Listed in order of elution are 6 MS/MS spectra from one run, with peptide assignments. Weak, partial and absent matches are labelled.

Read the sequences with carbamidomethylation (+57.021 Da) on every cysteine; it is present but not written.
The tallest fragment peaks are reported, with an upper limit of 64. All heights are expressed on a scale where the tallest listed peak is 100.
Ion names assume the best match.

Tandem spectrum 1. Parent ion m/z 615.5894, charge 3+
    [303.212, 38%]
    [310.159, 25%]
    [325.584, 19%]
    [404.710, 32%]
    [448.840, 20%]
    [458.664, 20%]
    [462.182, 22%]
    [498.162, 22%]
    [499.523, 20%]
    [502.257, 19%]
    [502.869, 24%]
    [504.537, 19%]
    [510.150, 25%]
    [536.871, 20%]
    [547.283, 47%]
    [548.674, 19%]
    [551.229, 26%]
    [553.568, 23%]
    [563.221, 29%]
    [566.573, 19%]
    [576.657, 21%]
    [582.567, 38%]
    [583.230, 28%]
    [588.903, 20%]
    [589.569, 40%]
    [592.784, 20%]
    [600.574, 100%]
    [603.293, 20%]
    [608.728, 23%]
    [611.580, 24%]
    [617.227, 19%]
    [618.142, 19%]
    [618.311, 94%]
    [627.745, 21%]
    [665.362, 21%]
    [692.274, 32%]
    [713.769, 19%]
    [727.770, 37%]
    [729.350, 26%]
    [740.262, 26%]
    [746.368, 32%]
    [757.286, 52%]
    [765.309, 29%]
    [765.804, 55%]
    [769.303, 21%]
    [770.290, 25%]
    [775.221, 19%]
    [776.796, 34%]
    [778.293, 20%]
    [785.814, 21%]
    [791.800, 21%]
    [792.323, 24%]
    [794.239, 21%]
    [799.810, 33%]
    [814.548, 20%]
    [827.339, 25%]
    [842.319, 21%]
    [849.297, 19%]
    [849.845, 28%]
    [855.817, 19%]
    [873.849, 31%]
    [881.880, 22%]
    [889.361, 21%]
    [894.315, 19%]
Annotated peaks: no ion series assigned
Candidate: no reliable match

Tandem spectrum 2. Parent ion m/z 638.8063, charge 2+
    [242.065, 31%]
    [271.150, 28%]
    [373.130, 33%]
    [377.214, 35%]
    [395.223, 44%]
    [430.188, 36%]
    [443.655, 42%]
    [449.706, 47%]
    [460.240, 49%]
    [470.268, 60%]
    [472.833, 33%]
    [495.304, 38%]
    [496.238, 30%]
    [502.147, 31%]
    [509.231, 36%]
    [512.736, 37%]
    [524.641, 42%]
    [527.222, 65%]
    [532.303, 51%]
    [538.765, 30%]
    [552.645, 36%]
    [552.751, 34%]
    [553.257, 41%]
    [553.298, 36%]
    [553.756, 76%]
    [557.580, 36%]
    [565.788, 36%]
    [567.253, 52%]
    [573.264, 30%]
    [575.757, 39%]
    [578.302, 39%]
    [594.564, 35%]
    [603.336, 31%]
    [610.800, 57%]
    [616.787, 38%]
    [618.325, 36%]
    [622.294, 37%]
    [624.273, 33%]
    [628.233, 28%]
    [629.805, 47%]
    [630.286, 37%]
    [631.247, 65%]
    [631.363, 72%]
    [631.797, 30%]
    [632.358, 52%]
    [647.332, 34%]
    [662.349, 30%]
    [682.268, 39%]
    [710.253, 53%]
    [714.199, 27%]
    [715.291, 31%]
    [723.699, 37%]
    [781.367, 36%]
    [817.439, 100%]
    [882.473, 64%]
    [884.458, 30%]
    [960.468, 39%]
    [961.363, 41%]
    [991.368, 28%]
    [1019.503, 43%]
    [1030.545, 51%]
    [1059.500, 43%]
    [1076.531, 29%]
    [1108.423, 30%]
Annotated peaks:
* 532.303 = y5
* 631.363 = y6 +V
* 817.439 = y7 +W
* 1019.503 = y9 +DS
* 1076.531 = y10 +G
* 538.765 = y10²⁺
* 373.130 = b4
* 1059.500 = y10-NH3
* 628.233 = b6-H2O
* 629.805 = p-H2O²⁺
* 630.286 = p-NH3²⁺
Candidate: AEGDSWVLNGTK - strong

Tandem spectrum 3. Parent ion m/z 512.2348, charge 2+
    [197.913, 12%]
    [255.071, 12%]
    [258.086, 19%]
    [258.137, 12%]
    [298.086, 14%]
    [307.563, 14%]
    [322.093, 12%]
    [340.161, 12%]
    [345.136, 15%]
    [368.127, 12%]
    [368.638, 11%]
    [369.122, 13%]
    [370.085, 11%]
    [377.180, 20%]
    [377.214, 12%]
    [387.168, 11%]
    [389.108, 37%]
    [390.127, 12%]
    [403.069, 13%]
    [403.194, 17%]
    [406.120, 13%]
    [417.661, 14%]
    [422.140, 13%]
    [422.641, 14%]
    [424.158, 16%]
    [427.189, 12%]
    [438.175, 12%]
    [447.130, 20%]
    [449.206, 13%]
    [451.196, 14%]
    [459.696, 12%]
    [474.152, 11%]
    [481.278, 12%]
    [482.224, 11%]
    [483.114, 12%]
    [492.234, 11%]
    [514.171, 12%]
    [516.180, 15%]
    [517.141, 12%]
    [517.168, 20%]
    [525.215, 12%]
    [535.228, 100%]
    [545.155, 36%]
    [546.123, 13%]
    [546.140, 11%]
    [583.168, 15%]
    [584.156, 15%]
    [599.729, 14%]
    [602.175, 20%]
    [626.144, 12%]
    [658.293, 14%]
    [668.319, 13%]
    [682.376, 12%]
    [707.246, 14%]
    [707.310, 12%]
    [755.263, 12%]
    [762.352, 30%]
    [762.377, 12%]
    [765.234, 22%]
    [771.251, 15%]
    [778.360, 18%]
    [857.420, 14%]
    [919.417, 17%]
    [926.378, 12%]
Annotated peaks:
* 535.228 = y4
* 762.352 = y6 +NL
Candidate: NFNLPMCK - very weak

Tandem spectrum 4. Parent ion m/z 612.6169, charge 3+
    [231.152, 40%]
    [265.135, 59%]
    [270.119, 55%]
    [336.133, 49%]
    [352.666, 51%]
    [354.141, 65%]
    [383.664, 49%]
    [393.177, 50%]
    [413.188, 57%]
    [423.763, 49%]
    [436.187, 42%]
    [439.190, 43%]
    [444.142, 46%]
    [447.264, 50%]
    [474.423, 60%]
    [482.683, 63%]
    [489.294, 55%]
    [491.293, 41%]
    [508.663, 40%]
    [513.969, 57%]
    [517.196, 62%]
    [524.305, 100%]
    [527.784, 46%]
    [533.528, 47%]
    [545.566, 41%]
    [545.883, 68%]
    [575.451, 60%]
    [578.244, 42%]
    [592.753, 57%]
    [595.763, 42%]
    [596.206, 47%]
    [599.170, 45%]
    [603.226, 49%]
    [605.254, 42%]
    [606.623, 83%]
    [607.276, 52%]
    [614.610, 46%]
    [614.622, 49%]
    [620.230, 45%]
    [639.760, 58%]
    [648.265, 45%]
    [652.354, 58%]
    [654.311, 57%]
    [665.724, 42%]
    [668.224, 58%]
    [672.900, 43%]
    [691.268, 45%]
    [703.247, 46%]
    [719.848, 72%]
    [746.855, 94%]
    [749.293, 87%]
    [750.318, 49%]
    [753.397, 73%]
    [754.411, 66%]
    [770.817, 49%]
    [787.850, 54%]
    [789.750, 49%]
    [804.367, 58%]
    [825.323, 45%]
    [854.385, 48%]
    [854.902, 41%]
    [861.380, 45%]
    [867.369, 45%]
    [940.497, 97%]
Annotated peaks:
* 524.305 = y4
* 652.354 = y5 +Q
* 753.397 = y6 +T
* 854.385 = y14²⁺
* 383.664 = b7²⁺
* 592.753 = b10²⁺ +MWT
* 749.293 = b7-NH3
* 648.265 = b11-NH3²⁺
* 606.623 = p-H2O³⁺
Candidate: QAGGHWEMWTQYITK - very weak

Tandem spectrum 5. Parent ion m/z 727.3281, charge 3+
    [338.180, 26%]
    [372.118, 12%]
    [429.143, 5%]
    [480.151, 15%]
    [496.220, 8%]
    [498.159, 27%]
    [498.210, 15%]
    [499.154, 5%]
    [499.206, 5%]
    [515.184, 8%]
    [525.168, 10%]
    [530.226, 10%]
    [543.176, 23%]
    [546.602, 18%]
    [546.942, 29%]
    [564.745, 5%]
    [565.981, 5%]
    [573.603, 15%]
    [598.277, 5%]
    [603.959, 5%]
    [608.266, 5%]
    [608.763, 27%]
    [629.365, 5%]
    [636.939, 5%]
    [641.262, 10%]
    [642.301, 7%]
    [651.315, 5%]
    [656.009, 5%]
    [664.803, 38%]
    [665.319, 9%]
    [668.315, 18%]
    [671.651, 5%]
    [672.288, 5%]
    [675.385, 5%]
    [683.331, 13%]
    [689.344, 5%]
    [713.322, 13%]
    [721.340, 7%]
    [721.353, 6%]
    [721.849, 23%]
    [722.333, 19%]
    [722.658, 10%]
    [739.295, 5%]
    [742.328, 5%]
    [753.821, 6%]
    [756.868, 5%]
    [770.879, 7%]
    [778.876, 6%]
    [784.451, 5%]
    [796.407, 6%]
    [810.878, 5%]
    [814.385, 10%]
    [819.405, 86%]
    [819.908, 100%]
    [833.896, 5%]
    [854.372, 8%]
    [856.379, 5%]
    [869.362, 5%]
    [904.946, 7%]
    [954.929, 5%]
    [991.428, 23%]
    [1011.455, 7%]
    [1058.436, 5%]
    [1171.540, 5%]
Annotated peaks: no ion series assigned
Candidate: unknown

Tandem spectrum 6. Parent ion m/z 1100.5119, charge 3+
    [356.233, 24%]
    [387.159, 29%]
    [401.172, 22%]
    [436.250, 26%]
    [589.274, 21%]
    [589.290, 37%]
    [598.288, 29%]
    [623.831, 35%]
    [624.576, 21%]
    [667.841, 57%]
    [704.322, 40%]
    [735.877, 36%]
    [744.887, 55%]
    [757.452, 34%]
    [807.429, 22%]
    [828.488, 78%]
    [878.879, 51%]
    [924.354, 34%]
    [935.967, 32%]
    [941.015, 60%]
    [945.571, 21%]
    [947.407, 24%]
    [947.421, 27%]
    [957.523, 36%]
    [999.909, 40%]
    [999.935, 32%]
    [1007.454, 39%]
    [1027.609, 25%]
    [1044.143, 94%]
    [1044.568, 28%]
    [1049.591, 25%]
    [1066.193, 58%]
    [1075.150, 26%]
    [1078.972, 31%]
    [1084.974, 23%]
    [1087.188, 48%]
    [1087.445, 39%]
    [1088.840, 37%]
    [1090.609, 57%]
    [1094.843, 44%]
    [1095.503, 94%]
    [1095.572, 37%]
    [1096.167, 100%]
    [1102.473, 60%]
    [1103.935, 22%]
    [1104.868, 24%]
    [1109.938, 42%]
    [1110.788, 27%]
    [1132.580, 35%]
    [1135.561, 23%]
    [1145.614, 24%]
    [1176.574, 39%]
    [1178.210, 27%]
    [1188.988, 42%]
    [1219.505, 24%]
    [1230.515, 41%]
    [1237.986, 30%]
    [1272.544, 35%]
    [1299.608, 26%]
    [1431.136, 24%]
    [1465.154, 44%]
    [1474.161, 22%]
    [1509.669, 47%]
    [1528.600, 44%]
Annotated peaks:
* 757.452 = y6
* 828.488 = y7 +A
* 704.322 = b7
* 947.407 = b9 +NE
* 735.877 = y14-NH3²⁺
* 1094.843 = p-NH3³⁺
Candidate: AVLASM(+15.99)DNENMHTPDIGGQGTTSQAIQDIIR - weak

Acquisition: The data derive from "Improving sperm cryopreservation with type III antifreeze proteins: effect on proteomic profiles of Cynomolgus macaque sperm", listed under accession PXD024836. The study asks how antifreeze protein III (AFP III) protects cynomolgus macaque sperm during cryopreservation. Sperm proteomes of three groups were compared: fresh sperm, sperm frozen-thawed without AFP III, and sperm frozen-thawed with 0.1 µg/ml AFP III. Digestion enzyme: trypsin. Instrument | timsTOF Pro.